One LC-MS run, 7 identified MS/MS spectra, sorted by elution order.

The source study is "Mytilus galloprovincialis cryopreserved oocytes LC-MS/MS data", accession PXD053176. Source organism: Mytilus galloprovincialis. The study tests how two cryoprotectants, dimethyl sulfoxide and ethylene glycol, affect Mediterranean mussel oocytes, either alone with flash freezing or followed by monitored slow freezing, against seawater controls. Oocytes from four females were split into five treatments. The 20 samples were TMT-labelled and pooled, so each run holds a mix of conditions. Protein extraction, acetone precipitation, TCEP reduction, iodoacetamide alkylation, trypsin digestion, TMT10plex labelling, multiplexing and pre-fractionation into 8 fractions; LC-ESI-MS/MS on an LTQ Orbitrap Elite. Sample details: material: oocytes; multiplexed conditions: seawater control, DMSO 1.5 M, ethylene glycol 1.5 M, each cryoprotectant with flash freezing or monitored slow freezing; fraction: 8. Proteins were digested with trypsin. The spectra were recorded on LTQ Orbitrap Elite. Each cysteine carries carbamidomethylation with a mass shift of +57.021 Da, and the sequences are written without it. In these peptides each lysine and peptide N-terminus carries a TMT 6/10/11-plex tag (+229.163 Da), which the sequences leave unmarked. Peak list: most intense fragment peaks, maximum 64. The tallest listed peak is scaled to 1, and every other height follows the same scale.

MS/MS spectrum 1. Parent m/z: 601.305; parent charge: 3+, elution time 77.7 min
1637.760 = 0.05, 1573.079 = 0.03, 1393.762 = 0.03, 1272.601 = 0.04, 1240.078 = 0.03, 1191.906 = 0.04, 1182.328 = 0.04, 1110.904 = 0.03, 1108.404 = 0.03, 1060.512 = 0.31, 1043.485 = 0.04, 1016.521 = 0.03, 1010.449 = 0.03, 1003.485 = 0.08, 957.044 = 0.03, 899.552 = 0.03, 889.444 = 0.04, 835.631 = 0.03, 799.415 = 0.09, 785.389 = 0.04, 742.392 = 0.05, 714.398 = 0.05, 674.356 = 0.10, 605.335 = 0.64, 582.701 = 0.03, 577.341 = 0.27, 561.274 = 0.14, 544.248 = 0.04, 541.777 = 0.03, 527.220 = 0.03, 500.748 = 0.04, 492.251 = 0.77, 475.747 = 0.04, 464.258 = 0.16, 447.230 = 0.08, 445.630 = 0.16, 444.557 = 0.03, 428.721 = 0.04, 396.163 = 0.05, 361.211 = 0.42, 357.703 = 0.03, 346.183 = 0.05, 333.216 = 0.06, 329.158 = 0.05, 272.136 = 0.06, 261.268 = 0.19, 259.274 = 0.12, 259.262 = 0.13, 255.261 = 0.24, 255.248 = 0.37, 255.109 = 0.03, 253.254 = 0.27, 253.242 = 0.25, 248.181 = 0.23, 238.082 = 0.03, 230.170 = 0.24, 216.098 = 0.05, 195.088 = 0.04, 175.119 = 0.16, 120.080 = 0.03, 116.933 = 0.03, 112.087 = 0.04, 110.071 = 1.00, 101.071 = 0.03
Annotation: y1 +R = 175.12, y3 +GN = 346.18, y4 +T = 447.23, y5 +N = 561.27, y6 +L = 674.36, y8 +SQ = 889.44, y10 +GG = 1003.49, y11 +G = 1060.51, b1 +M = 361.21, b2 +M = 492.25, b3 +L = 605.34, b4 +H = 742.39, b5 +G = 799.42, b6^2 +G = 428.72, b8^2 +GS = 500.75, y2-NH3 = 272.14, y3-NH3 = 329.16, y5-NH3 = 544.25, y7-NH3 = 785.39, y11-NH3 = 1043.49, a1 = 333.22, a2 = 464.26, a3 = 577.34, a4 = 714.40, internal-HG = 195.09, internal-SQ = 216.10, imm(Q) = 101.07, imm(H) = 110.07, imm(R-NH3) = 112.09, whole tag = 230.17
Peptide matches:
  MMLHGGGSQLNTGNR (confidence 90%)

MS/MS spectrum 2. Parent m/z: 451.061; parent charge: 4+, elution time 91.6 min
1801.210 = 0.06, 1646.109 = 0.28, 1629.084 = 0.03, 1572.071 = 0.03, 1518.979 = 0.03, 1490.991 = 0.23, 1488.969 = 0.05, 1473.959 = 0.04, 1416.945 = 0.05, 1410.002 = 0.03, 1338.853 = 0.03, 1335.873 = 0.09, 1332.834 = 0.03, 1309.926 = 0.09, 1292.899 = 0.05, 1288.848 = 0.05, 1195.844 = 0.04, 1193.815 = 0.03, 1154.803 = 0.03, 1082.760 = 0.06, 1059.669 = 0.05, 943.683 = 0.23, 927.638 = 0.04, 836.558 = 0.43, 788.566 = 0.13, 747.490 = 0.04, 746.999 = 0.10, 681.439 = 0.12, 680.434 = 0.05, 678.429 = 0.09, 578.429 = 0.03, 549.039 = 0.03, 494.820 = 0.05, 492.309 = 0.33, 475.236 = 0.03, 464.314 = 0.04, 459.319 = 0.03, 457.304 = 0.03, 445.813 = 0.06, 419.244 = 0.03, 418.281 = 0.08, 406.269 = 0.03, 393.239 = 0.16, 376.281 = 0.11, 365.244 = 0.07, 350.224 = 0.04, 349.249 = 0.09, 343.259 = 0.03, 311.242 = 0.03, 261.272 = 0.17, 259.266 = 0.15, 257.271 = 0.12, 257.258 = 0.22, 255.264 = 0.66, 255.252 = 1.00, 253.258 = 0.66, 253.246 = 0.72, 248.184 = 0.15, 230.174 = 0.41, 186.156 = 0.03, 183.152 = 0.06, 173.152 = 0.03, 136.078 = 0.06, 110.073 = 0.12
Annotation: y1 +K = 376.28, y4 +PIK = 943.68, y7 +PIR = 1309.93, b1 +Y = 393.24, b2 +V = 492.31, y5-NH3 = 1082.76, y6-NH3 = 1195.84, y7-NH3 = 1292.90, a1 = 365.24, a2 = 464.31, imm(Y) = 136.08, whole tag = 230.17
Peptide matches:
  YVPIRPIKK (confidence 90%)

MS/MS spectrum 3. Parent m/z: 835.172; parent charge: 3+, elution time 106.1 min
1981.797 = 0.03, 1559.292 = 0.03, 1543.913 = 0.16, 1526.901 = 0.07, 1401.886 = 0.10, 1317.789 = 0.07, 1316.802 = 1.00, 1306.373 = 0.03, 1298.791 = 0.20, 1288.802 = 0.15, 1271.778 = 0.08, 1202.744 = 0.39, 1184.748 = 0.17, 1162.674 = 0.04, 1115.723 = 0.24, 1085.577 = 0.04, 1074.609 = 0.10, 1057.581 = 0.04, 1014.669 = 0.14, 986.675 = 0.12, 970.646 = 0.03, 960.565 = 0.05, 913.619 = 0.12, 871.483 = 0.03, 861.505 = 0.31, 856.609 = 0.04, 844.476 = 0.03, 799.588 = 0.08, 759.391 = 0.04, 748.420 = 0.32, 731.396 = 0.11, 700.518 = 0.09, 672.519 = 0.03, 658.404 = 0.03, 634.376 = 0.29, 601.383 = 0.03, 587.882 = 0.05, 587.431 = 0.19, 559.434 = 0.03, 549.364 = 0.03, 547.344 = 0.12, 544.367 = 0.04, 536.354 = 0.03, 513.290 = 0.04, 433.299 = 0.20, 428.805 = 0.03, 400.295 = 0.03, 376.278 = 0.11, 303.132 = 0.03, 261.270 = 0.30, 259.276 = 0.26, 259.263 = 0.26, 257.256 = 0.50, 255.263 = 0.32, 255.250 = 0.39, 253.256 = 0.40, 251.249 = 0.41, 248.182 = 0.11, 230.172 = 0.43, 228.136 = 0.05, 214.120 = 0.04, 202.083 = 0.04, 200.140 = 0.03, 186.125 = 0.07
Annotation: y1 +K = 376.28, y2 +G = 433.30, y3 +N = 547.34, y4 +S = 634.38, y5 +N = 748.42, y6 +L = 861.51, y7 +V = 960.57, y8 +N = 1074.61, b1 +K = 587.43, b2 +I = 700.52, b3 +V = 799.59, b3^2 = 400.30, b4 +G = 856.61, b4^2 = 428.81, b5 +G = 913.62, b6 +T = 1014.67, b7 +T = 1115.72, b8 +S = 1202.74, b9 +N = 1316.80, b11 +IN = 1543.91, y5-NH3 = 731.40, y6-NH3 = 844.48, y8-NH3 = 1057.58, b7-H2O^2 = 549.36, b8-H2O = 1184.75, b9-H2O = 1298.79, b11-NH3 = 1526.90, a1 = 559.43, a2 = 672.52, a6 = 986.68, a9 = 1288.80, internal-NV-CO = 186.13, internal-NI-CO = 200.14, internal-SN = 202.08, internal-NV = 214.12, internal-NI = 228.14, internal-TSN = 303.13, whole tag = 230.17
Peptide matches:
  KIVGGTTSNINVLNSNGK (confidence 99%)

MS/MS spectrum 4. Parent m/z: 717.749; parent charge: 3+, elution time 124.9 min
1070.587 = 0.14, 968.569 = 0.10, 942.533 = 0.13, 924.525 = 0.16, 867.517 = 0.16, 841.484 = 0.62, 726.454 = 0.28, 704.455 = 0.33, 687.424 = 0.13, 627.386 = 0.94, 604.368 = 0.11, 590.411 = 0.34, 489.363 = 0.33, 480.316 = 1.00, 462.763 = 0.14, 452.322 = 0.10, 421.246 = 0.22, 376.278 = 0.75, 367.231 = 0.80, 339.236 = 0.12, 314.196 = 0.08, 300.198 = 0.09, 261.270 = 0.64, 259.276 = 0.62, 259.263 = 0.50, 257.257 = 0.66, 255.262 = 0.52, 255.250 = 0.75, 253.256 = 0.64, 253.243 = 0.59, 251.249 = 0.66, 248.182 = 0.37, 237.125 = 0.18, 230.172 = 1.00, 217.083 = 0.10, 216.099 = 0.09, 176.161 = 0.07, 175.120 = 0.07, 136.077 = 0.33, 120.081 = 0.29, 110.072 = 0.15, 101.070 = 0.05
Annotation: y1 +K = 376.28, y2 +I = 489.36, y3 +T = 590.41, y4 +N = 704.46, y5 +Y = 867.52, y6 +T = 968.57, b1 +H = 367.23, b2 +I = 480.32, b3 +F = 627.39, b3^2 = 314.20, b4 +V = 726.45, b5 +D = 841.48, b5^2 = 421.25, b6 +T = 942.53, b7 +Q = 1070.59, y4-NH3 = 687.42, b6-H2O = 924.53, b6-H2O^2 = 462.76, a1 = 339.24, a2 = 452.32, internal-NT = 216.10, internal-DT = 217.08, imm(Q) = 101.07, imm(H) = 110.07, imm(F) = 120.08, imm(Y) = 136.08, whole tag = 230.17
Peptide matches:
  HIFVDTQLTYNTIK (confidence 99%)

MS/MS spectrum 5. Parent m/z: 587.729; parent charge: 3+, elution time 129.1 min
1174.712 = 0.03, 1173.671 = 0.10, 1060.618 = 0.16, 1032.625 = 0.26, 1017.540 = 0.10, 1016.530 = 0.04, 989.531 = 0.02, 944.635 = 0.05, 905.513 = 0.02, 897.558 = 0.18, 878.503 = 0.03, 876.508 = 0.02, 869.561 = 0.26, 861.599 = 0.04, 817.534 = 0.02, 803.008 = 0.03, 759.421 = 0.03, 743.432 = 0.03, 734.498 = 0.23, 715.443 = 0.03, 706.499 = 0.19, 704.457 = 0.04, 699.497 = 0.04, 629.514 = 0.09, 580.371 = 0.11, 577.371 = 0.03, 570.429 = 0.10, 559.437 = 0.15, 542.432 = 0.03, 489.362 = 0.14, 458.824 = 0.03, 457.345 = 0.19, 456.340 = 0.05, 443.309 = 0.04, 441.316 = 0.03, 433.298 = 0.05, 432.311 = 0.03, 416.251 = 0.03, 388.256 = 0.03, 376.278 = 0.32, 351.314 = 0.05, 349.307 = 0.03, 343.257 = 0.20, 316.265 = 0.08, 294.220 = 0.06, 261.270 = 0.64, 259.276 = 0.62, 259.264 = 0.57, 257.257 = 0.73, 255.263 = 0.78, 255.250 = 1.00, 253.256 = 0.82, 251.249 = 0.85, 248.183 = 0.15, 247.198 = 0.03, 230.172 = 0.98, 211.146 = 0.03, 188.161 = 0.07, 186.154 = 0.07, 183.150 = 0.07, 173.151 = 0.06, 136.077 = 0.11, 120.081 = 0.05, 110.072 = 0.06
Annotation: y1 +K = 376.28, y2 +I = 489.36, y4 +NT = 704.46, y5 +L = 817.53, b1^2 +K = 294.22, b2 +F = 734.50, b4 +PL = 944.64, b6-H2O^2 = 577.37, a1 = 559.44, a2 = 706.50, imm(F) = 120.08, whole tag = 230.17
Peptide matches:
  KFPLLNTIK (confidence 90%)

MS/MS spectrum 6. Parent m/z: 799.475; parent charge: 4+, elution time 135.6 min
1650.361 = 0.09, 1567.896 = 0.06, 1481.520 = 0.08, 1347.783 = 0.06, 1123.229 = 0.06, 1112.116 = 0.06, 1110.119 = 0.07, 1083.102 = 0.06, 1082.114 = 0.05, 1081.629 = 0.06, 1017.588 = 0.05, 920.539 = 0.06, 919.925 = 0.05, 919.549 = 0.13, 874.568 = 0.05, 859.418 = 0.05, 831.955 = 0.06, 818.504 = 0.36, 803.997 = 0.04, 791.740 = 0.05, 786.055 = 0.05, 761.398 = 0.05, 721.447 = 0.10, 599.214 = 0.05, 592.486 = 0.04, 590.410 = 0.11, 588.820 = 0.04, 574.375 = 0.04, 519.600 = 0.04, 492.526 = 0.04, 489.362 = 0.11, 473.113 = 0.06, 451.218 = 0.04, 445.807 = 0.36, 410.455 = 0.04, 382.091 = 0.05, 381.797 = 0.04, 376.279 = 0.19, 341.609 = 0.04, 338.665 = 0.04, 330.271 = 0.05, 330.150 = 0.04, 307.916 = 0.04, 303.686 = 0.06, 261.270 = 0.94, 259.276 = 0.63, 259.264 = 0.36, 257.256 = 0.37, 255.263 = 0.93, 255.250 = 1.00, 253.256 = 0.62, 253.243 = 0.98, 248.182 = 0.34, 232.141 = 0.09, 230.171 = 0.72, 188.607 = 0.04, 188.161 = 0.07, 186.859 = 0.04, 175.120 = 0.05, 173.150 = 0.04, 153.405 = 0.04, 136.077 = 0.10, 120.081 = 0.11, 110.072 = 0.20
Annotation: y1 +K = 376.28, y2 +L = 489.36, y3 +T = 590.41, y4 +M = 721.45, y5 +P = 818.50, y6 +T = 919.55, y16^2 = 1112.12, b12^2 = 1017.59, b13^2 +E = 1082.11, imm(F) = 120.08, whole tag = 230.17
Peptide matches:
  WKQAQDSGVFKAEITPMTLK (confidence 90%)

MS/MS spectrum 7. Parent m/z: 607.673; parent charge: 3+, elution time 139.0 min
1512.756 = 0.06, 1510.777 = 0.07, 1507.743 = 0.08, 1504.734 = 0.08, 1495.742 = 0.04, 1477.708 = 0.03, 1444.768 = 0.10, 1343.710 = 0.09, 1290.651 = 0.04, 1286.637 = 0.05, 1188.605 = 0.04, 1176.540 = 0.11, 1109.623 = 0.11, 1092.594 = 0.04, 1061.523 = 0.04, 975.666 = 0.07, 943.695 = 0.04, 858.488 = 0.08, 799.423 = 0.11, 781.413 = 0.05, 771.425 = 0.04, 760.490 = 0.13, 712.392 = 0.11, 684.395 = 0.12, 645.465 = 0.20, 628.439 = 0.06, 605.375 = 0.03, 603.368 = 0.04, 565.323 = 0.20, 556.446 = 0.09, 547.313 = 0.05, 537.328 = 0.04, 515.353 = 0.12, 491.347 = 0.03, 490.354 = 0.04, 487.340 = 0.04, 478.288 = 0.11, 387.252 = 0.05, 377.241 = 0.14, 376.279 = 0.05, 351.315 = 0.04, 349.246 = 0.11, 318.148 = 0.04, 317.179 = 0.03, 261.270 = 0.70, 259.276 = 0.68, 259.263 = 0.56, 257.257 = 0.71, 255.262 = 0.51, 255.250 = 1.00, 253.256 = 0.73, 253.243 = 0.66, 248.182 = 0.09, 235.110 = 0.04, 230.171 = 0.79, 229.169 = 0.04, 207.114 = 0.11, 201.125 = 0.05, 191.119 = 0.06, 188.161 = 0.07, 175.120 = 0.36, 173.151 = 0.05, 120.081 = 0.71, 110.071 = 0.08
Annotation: y1 +R = 175.12, y3 +LK = 645.47, y4 +D = 760.49, y7 +SFD = 1109.62, y9 +SF = 1343.71, y10 +T = 1444.77, b1 +F = 377.24, b2 +T = 478.29, b3 +S = 565.32, b4 +F = 712.39, b5 +S = 799.42, b7 +FD = 1061.52, b8 +D = 1176.54, y2-NH3 = 515.35, y3-NH3 = 628.44, y5-NH3 = 858.49, y7-NH3 = 1092.59, b3-H2O = 547.31, b5-H2O = 781.41, a1 = 349.25, a3 = 537.33, a4 = 684.40, a5 = 771.43, imm(F) = 120.08, whole tag = 230.17
Peptide matches:
  FTSFSFDDLKR (confidence 99%)